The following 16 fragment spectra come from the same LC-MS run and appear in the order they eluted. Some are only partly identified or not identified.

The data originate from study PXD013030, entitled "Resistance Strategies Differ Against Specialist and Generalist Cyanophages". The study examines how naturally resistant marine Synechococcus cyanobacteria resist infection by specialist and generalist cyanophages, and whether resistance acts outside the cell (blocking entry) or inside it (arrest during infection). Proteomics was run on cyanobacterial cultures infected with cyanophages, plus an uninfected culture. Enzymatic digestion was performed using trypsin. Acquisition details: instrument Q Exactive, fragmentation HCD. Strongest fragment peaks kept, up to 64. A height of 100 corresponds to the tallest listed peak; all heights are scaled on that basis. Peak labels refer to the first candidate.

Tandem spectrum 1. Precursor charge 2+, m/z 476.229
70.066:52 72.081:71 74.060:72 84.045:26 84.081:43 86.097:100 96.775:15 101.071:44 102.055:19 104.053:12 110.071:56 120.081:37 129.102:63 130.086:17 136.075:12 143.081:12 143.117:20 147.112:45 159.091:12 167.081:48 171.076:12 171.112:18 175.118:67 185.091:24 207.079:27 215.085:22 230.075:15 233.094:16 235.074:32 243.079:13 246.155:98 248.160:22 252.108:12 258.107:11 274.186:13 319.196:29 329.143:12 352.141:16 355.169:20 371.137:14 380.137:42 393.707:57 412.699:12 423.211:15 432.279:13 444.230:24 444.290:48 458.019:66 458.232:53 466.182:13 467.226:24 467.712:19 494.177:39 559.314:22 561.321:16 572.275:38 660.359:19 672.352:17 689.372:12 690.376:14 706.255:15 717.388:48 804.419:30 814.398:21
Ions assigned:
mz,ion
72.081,Imm-V
74.060,Imm-T
86.097,Imm-L/I
104.053,Imm-M
171.076,b2-CH4SO+
175.118,y1+
207.079,a2+
235.074,b2+
274.186,y2+
329.143,b4-CH4SO+
393.707,y8-H2O++
444.230,parent-CH4SO++
444.290,y4+
467.226,parent-H2O++
467.712,parent-NH3++
559.314,y5+
660.359,y6+
717.388,y7+
804.419,y8+
Sequence: M(+15.99)SGTDGLVR
Match confidence: very strong
Runners-up: none found
PTMs: oxidation on M1 | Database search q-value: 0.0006 | Observed mass: 950.443 Da | Order not shown by the fragments: G6-L7

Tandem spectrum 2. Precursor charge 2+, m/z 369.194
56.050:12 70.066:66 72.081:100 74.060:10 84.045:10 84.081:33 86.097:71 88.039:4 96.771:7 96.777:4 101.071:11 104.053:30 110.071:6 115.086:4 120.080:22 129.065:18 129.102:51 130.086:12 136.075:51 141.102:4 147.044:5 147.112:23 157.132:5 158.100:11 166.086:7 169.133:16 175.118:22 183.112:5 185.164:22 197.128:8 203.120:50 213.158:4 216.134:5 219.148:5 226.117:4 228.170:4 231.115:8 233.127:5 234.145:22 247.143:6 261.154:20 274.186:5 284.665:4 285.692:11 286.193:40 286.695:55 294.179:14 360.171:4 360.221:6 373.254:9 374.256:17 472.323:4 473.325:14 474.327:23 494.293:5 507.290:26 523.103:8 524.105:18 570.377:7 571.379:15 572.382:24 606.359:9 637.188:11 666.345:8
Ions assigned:
mz,ion
72.081,Imm-V
74.060,Imm-T
84.081,Imm-K-NH3
88.039,Imm-D
101.071,a2+
120.080,Imm-F
129.065,b2+
166.086,y1+
294.179,y2+
494.293,y4+
666.345,y6+
Sequence: AGDTVKF
Match confidence: moderate
Runners-up: none found
Observed mass: 736.373 Da

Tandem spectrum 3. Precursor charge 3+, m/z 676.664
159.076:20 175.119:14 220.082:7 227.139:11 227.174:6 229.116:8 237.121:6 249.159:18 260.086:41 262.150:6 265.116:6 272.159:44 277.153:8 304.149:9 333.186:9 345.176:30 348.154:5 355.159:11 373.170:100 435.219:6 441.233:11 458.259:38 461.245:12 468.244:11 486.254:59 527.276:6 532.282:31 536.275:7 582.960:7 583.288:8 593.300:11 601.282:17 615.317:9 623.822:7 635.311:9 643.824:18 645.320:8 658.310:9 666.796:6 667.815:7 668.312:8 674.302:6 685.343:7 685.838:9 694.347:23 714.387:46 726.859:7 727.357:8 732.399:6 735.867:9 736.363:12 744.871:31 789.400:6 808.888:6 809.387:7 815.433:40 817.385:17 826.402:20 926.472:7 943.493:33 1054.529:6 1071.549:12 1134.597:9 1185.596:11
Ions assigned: nothing assigned
Sequence: unknown
Observed mass: 2026.970 Da

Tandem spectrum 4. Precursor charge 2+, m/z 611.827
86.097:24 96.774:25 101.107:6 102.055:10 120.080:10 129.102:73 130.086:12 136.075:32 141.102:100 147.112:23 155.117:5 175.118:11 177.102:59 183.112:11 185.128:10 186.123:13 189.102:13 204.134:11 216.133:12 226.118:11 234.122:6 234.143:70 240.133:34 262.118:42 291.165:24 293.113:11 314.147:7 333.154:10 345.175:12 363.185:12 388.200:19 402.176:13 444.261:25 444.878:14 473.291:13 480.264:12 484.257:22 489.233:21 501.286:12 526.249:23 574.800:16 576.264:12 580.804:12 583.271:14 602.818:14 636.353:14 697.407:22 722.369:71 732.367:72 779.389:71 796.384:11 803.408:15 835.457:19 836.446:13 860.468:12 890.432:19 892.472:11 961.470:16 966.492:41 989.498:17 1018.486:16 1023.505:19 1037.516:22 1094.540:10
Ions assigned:
mz,ion
86.097,Imm-L/I
101.107,Imm-K
102.055,Imm-E
129.102,y1-H2O+
130.086,y1-NH3+
136.075,Imm-Y
147.112,y1+
216.133,y2-H2O+
234.143,y2+
240.133,b2-NH3+
345.175,y3-H2O+
363.185,y3+
388.200,b3+
473.291,a4+
484.257,b4-NH3+
489.233,int. PVYE
501.286,b4+
526.249,y4+
576.264,int. PVYES
602.818,parent-H2O++
697.407,b6+
722.369,y6+
835.457,y7+
860.468,b7+
966.492,y8+
989.498,b8+
Sequence: K(+57.02)AMLPVYESK
Match confidence: weak
Runners-up: (+57.02)-KAMLPVYESK (very weak)
Same sequence; the site is what is uncertain.
Observed mass: 1221.639 Da

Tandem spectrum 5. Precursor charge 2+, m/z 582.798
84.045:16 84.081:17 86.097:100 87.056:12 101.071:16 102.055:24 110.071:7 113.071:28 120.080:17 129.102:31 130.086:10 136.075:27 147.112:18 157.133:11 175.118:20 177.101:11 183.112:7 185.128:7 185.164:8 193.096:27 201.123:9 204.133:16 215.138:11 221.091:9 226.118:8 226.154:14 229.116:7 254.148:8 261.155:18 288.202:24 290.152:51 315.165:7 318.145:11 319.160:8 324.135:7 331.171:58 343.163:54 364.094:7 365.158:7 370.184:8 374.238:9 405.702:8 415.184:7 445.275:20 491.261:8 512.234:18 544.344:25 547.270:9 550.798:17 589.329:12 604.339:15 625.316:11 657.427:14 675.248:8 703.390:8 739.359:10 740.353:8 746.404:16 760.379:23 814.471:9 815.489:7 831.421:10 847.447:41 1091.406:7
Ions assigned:
mz,ion
84.081,Imm-K-NH3
86.097,Imm-L/I
87.056,Imm-N
129.102,y1-H2O+
130.086,y1-NH3+
147.112,y1+
254.148,b2-CH4SO+
261.155,y2+
290.152,a2+
318.145,b2+
374.238,y3+
550.798,parent-CH4SO++
746.404,y7+
847.447,y8+
Sequence: (+57.02)-M(+15.99)LTGSDLLNK
Match confidence: moderate
Runners-up: none found
Observed mass: 1163.581 Da

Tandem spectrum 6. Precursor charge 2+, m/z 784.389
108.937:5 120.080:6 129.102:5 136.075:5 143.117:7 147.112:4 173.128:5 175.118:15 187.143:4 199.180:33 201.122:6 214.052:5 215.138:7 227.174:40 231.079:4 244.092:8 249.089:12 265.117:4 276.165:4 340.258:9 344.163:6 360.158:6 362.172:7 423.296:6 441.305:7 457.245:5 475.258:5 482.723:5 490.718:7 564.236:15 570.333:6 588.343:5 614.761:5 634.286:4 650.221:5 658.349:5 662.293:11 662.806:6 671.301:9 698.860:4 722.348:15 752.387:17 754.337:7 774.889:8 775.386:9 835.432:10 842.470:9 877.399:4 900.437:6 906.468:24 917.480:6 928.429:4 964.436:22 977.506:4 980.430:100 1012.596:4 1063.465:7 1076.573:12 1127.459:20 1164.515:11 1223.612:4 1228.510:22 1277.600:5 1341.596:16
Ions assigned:
mz,ion
173.128,int. SI-CO
175.118,y1+
187.143,int. LT-CO
199.180,a2+
201.122,int. SI
215.138,int. LT
227.174,b2+
231.079,int. TM(+15.99)-H2O
249.089,int. TM(+15.99)
340.258,b3+
344.163,int. LTM(+15.99)-H2O
362.172,int. LTM(+15.99)
423.296,b4-H2O+
441.305,b4+
475.258,int. ILTM(+15.99)
490.718,y8++
564.236,y9++
570.333,b5-H2O+
588.343,b5+
614.761,y10++
662.293,y11-H2O++
671.301,y11++
752.387,parent-CH4SO++
754.337,y6+
775.386,parent-H2O++
980.430,y8+
1063.465,y9-CH4SO+
1127.459,y9+
1164.515,y10-CH4SO+
1228.510,y10+
1277.600,y11-CH4SO+
1341.596,y11+
Sequence: LILTM(+15.99)PESM(+31.99)SIER
Match confidence: moderate
Runners-up: none found
Observed mass: 1566.763 Da

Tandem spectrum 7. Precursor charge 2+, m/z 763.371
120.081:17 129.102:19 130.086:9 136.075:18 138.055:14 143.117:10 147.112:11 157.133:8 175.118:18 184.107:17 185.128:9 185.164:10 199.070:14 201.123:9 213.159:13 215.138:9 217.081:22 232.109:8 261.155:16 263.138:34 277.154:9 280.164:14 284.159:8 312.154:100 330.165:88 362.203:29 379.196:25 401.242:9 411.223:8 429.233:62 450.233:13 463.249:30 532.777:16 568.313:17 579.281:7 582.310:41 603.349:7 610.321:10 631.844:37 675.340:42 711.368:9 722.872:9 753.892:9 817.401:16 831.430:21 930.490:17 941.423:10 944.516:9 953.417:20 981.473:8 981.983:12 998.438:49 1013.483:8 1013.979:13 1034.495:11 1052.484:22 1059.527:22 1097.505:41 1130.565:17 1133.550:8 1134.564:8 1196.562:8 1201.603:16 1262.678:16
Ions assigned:
mz,ion
120.081,Imm-F
185.164,int. LV-CO
199.070,b2-H2O+
213.159,int. LV
215.138,int. TL
217.081,b2+
261.155,y2+
312.154,b3-H2O+
330.165,b3+
362.203,y3+
411.223,b4-H2O+
429.233,b4+
463.249,y4+
610.321,y5+
711.368,y6+
941.423,y8+
998.438,y9+
1097.505,y10+
Sequence: DTLVVGDDTFTTKN
Match confidence: very strong
Runners-up: none found
PTMs: none | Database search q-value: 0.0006 | Observed mass: 1524.727 Da | Order not shown by the fragments: D1-T2, K13-N14

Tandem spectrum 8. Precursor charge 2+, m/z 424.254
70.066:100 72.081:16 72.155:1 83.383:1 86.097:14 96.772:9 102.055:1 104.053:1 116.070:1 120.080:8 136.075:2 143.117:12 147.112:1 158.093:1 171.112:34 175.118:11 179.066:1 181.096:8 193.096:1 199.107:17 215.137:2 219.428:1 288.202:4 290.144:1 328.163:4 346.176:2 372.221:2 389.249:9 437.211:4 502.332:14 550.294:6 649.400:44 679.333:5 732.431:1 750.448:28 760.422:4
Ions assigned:
mz,ion
70.066,Imm-P
86.097,Imm-L/I
120.080,Imm-F
158.093,y1-NH3+
171.112,a2+
175.118,y1+
181.096,b2-H2O+
199.107,b2+
215.137,int. LT
288.202,y2+
328.163,b3-H2O+
346.176,b3+
372.221,y3-NH3+
389.249,y3+
502.332,y4+
649.400,y5+
732.431,y6-H2O+
750.448,y6+
Sequence: PTFLTLR
Match confidence: very strong
Runners-up: none found
PTMs: none | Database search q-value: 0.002 | Observed mass: 846.493 Da | Order not shown by the fragments: none

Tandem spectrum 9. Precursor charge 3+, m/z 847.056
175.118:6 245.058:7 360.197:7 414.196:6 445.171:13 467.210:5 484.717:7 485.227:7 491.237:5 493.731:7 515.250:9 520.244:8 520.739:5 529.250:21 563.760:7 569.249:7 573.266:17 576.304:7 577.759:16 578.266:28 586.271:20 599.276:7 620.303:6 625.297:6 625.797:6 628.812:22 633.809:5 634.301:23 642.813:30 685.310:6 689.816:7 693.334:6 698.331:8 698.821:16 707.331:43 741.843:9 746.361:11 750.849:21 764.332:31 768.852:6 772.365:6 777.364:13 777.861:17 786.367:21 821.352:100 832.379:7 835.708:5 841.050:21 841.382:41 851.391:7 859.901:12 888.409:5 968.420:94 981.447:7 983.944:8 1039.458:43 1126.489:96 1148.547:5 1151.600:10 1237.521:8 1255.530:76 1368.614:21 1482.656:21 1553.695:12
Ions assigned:
mz,ion
175.118,y1+
245.058,b2+
360.197,y3+
414.196,int. PSTQ
445.171,b4+
484.717,y9++
491.237,y4+
493.731,b9++
520.244,b10-H2O++
520.739,b10-NH3++
529.250,b10++
573.266,b5+
577.759,b11-NH3++
578.266,y5+
586.271,b11++
599.276,int. PSTQAN
633.809,b12-H2O++
634.301,b12-NH3++
642.813,b12++
698.331,b13-H2O++
698.821,b13-NH3++
707.331,b13++
750.849,b14++
764.332,y7+
777.861,b15-NH3++
786.367,b15++
821.352,y8+
832.379,y16-H2O++
841.050,parent-H2O+++
841.382,y16++
851.391,b16-NH3++
859.901,b16++
888.409,b17++
968.420,y9+
981.447,b19++
983.944,y19++
1039.458,y10+
1126.489,y11+
1237.521,y12-H2O+
1255.530,y12+
1368.614,y13+
1482.656,y14+
1553.695,y15+
Sequence: M(+15.99)D(-18.01)LSKPSTQANLESAFGGESMANR
Match confidence: moderate
Runners-up: M(+15.99)DLS(-18.01)KPSTQANLESAFGGESMANR (very weak)
Same sequence; the site is what is uncertain.
Observed mass: 2538.146 Da

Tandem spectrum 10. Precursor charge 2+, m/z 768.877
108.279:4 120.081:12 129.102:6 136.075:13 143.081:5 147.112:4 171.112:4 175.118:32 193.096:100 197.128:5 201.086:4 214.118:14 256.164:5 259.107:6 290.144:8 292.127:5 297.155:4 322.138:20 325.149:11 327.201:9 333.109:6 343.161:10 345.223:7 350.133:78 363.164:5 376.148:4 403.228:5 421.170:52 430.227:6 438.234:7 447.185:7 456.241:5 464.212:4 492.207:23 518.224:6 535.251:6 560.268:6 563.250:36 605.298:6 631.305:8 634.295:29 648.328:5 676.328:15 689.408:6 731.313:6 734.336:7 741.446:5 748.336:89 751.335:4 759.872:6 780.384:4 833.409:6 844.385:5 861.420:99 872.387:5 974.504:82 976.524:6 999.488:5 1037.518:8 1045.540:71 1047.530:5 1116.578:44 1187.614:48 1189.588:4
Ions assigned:
mz,ion
136.075,Imm-Y
143.081,int. AA
175.118,y1+
193.096,a1+
201.086,int. EA
214.118,int. AAA
256.164,int. AAL
290.144,y2+
322.138,a2+
327.201,int. AAAL
343.161,int. EAAA
350.133,b2+
403.228,y3+
421.170,b3+
464.212,a4+
492.207,b4+
634.295,y5+
648.328,a6+
676.328,b6+
731.313,y6-NH3+
748.336,y6+
759.872,parent-H2O++
861.420,y7+
1045.540,y9+
1116.578,y10+
1187.614,y11+
Sequence: (+57.02)-YEAAALLNAC(+57.02)LDR
Match confidence: weak
Runners-up: YE(+57.02)AAALLNAC(+57.02)LDR (very weak)
Same sequence; the site is what is uncertain.
Observed mass: 1535.739 Da

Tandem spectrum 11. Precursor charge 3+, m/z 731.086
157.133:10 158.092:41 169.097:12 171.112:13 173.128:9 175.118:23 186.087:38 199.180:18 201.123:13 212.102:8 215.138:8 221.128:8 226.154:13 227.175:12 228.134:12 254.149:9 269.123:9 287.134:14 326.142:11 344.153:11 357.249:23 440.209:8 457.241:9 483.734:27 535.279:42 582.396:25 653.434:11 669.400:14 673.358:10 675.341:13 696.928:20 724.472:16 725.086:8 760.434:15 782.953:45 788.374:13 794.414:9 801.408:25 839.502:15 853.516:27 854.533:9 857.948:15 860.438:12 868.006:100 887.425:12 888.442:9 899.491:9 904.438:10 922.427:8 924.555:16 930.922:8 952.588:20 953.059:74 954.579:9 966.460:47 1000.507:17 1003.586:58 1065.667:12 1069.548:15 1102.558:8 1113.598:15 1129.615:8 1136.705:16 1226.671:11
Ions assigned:
mz,ion
158.092,a2+
169.097,int. AP
171.112,int. GL
186.087,b2+
226.154,int. PK
228.134,int. GLG
269.123,b3-H2O+
287.134,b3+
326.142,b4-H2O+
344.153,b4+
357.249,y3+
440.209,b5-NH3+
457.241,b5+
582.396,y5+
653.434,y6+
696.928,y13++
724.472,y7+
725.086,parent-H2O+++
782.953,y15++
839.502,y16++
853.516,y8+
868.006,y17++
924.555,y18++
952.588,y9+
953.059,y19++
1003.586,y20++
1065.667,y10+
1136.705,y11+
Sequence: NATGLGLGDAK(+57.02)ALVEAAPKPIK
Match confidence: moderate
Runners-up: none found
Observed mass: 2190.236 Da

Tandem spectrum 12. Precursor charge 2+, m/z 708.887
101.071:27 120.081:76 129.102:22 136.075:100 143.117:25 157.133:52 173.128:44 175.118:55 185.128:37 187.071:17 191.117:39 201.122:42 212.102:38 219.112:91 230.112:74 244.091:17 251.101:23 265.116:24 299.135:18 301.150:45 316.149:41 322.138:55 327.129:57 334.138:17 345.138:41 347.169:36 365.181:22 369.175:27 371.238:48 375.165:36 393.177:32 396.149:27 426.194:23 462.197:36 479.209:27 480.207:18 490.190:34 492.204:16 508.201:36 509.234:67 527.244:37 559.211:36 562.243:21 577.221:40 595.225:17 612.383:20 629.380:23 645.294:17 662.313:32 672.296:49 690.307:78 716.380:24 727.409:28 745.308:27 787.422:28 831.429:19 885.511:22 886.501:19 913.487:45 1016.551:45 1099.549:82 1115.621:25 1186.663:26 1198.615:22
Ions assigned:
mz,ion
101.071,Imm-Q
175.118,y1+
212.102,b2-H2O+
230.112,b2+
301.150,b3+
885.511,y9+
1016.551,y10+
1115.621,y11+
1186.663,y12+
Sequence: TQAVMEALVAGGLR at M+1
Match confidence: moderate
Runners-up: none found
Observed mass: 1415.759 Da (M+1 peak)

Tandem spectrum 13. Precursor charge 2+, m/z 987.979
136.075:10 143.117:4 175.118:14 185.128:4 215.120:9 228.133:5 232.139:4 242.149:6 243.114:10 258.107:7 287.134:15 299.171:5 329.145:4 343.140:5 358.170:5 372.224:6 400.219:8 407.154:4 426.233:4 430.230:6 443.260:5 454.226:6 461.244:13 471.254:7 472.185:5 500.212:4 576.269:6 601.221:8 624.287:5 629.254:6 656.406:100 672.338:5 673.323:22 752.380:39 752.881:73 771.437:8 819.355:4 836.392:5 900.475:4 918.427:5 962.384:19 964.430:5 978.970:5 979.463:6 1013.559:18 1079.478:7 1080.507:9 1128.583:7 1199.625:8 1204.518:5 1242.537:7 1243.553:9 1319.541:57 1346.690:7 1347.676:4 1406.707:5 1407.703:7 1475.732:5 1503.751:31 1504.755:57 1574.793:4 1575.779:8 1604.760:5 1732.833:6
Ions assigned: nothing assigned
Sequence: none found
Observed mass: 1973.943 Da

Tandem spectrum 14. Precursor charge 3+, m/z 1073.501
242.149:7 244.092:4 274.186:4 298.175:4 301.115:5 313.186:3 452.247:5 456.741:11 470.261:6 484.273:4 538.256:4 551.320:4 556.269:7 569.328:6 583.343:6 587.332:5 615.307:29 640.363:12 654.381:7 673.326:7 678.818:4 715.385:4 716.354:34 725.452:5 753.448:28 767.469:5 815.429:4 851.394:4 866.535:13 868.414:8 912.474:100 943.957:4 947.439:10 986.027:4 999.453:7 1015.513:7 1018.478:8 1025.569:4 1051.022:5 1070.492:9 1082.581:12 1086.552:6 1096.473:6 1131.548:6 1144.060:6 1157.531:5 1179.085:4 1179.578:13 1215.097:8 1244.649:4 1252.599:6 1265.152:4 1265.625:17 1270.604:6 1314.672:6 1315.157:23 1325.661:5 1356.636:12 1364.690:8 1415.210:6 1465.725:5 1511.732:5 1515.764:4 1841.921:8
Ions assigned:
mz,ion
242.149,int. LQ
244.092,int. QD
274.186,y2+
298.175,int. PVT
301.115,int. DQG
313.186,b3+
456.741,y8++
538.256,b5-H2O+
556.269,b5+
615.307,y5+
716.354,y6+
815.429,y7+
851.394,b9-NH3+
868.414,b9+
912.474,y8+
999.453,b10+
1070.492,b11+
1082.581,y10+
1157.531,b12+
1252.599,b13-H2O+
1270.604,b13+
1325.661,y12+
1511.732,y14+
Sequence: QALQDPSGAMASIC(+57.02)QFGEDQGLPVTPDEVR at M+2
Match confidence: strong
Runners-up: none found
PTMs: carbamidomethylation on C14 | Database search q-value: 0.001 | Observed mass: 3217.481 Da (M+2 peak) | Order not shown by the fragments: Q1-L3, Q4-D5, P6-A9, C14-F16, G17-E18, D19-Q20, G21-L22, P26-E28, V29-R30

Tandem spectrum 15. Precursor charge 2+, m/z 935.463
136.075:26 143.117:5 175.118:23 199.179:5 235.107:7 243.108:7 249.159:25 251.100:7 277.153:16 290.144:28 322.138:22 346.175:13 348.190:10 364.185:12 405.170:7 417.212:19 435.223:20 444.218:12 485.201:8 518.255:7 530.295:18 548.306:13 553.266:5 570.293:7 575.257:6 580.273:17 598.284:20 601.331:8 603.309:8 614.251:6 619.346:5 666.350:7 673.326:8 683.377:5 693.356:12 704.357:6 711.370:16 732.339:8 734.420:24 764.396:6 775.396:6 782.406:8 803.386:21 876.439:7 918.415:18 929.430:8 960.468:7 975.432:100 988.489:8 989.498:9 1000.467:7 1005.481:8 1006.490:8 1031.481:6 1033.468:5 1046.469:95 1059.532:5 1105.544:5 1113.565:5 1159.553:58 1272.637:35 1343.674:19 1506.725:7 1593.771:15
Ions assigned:
mz,ion
136.075,Imm-Y
175.118,y1+
235.107,int. YA
249.159,a2+
251.100,int. SY
277.153,b2+
290.144,y2+
322.138,int. SYA
346.175,b3-H2O+
348.190,int. YAL
364.185,b3+
405.170,y3+
435.223,int. ISYA
518.255,y4+
570.293,a5+
598.284,b5+
683.377,a6+
693.356,b6-H2O+
711.370,b6+
803.386,y7+
918.415,y8+
975.432,y9+
1046.469,y10+
1159.553,y11+
1272.637,y12+
1343.674,y13+
1506.725,y14+
1593.771,y15+
Sequence: YISYALLAGDAS(+27.99)VLDDR
Match confidence: strong
Runners-up: none found
PTMs: formylation on S12 | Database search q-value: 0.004 | Observed mass: 1868.911 Da | Order not shown by the fragments: Y1-I2, A11-V13

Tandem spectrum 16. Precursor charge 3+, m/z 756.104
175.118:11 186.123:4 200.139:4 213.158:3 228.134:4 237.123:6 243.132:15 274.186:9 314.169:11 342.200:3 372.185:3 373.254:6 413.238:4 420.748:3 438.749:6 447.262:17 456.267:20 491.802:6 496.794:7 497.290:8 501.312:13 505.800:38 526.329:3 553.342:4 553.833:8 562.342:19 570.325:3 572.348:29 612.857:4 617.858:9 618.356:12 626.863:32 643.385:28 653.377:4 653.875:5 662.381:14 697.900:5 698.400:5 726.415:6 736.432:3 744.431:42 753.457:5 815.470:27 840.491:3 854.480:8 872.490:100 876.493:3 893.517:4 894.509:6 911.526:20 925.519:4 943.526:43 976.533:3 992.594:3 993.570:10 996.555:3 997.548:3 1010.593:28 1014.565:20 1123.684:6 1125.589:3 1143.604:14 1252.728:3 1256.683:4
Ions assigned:
mz,ion
175.118,y1+
200.139,a2+
213.158,int. VL
228.134,b2+
243.132,int. LE
274.186,y2+
314.169,int. LEA
342.200,int. VLE
372.185,int. TAAQ
373.254,y3+
413.238,int. AVLE
420.748,b7++
447.262,b8-H2O++
456.267,b8++
496.794,b9-H2O++
497.290,b9-NH3++
501.312,y4+
505.800,b9++
526.329,b4+
553.342,b10-H2O++
553.833,b10-NH3++
562.342,b10++
572.348,y5+
617.858,b11-H2O++
618.356,b11-NH3++
626.863,b11++
643.385,y6+
653.377,b12-H2O++
653.875,b12-NH3++
662.381,b12++
697.900,b13++
698.400,b13++ M+1
726.415,b14++
736.432,b6-NH3+
744.431,y7+
753.457,b6+
815.470,y8+
840.491,b7+
854.480,y9-H2O+
872.490,y9+
893.517,b8-H2O+
911.526,b8+
925.519,y10-H2O+
943.526,y10+
993.570,b9-NH3+
996.555,y11-H2O+
1010.593,b9+
1014.565,y11+
1123.684,b10+
1125.589,y12-H2O+
1143.604,y12+
1252.728,b11+
1256.683,y13+
Sequence: QVLK(+57.02)NLSAVLEAAGATAAQVVR
Match confidence: moderate
Runners-up: none found
Observed mass: 2265.290 Da